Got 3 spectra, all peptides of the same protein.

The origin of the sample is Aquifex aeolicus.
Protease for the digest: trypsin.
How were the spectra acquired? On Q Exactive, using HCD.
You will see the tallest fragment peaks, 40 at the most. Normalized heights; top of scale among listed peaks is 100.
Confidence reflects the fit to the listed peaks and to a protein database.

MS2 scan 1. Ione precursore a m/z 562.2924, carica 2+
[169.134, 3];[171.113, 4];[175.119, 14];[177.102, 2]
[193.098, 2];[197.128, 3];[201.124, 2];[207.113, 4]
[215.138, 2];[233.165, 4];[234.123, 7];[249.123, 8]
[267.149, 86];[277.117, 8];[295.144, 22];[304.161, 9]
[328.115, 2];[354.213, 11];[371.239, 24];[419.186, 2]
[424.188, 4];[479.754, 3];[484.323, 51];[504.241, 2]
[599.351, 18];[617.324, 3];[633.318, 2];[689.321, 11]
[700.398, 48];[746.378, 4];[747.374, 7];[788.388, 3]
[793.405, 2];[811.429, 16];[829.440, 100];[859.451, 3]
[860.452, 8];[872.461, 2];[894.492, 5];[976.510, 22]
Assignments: 175.12 [y1+ +R], 371.24 [y3+ +PV], 484.32 [y4+ +L], 599.35 [y5+ +D], 700.40 [y6+ +T], 829.44 [y7+ +E], 976.51 [y8+ +F], 295.14 [b2+ +FF], 424.19 [b3+ +E], 354.21 [y3-NH3+], 811.43 [y7-H2O+], 479.75 [y8-H2O++], 267.15 [a2+], 169.13 [PV-CO internal], 197.13 [PV internal], 249.12 [FE-CO internal], 277.12 [FE internal]
Candidate peptides:
* FFETDLPVR (confidence 0.99)

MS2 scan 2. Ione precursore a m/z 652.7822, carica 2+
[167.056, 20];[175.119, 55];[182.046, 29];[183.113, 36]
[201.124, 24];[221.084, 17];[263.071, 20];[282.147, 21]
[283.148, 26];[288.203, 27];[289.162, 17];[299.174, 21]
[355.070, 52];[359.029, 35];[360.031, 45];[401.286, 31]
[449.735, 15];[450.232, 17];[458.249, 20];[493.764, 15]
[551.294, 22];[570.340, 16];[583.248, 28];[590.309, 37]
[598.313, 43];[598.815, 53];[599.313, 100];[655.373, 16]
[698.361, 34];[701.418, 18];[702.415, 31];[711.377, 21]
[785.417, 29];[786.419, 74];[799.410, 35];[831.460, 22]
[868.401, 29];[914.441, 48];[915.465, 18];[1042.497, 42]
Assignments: 175.12 [y1+ +R], 289.16 [y2+ +N], 551.29 [y4+ +YV], 698.36 [y5+ +F], 799.41 [y6+ +T], 914.44 [y7+ +D], 1042.50 [y8+ +Q], 263.07 [b2+ +DM[Oxidation]]
Candidate peptides:
* DM[Oxidation]QDTFYVNR (confidence 0.99)

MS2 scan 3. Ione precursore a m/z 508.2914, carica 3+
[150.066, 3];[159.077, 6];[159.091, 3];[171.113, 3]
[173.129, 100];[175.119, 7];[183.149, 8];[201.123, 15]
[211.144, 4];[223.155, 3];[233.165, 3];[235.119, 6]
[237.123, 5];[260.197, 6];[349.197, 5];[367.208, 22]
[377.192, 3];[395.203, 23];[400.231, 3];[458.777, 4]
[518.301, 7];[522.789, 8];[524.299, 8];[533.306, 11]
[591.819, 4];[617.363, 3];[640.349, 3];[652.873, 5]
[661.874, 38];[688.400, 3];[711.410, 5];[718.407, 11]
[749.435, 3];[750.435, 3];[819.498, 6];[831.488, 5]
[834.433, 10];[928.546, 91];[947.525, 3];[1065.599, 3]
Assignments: 175.12 [y1+ +R], 617.36 [y5+], 718.41 [y6+ +T], 831.49 [y7+ +I], 928.55 [y8+ +P], 1065.60 [y9+ +H], 533.31 [y9++], 661.87 [y12++ +GSL], 711.41 [y13++ +V], 201.12 [b2+ +TV], 524.30 [y9-H2O++], 652.87 [y12-H2O++], 173.13 [a2+], 183.15 [PI-CO internal], 211.14 [PI internal], 235.12 [HP internal], 395.20 [GSLH internal]
Candidate peptides:
* TVGSLHPITVTLER (confidence 0.99)

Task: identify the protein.
Phenylalanine--tRNA ligase alpha subunit (pheS, O67087).

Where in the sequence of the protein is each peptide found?
TVGSLHPITVTLER (101-114), DMQDTFYVNR (152-161), FFETDLPVR (234-242).

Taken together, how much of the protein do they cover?
covered=33; length=338 residues; coverage=10%